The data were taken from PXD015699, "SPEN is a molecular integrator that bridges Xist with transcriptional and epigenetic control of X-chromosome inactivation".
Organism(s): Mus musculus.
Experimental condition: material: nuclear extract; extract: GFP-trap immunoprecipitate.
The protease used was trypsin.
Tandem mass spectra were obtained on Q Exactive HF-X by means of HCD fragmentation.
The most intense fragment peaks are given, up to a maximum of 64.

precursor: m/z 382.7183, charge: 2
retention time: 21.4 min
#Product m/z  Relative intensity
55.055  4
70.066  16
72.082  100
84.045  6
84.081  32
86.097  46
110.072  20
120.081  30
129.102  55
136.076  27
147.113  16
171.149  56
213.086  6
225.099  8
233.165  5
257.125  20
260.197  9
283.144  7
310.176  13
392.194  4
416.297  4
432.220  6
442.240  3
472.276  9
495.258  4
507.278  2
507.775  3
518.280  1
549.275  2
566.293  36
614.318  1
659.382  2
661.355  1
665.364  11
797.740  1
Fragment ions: {"147.113": "y1", "310.176": "y2", "495.258": "y4", "566.293": "y5", "665.364": "y6", "129.102": "y1-18", "171.149": "a2", "257.125": "internal ANA", "72.082": "V immonium", "84.081": "K-17 immonium", "136.076": "Y immonium"}
Best hit: VVANAYK, probability 0.99
PTMs: none | Chemical formula: C35H57N9O10 | Theoretical neutral mass: 763.4228 Da | Share of listed intensity explained: 65% | Backbone bonds with an ion: 5 of 6 | From protein: Regulation of nuclear pre-mRNA domain-containing protein 2 (Rprd2, Q6NXI6) | Location: 305-311 | Taxon: Mus musculus | Observed mass: 763.422 Da | Stretches of unproven order: N4-A5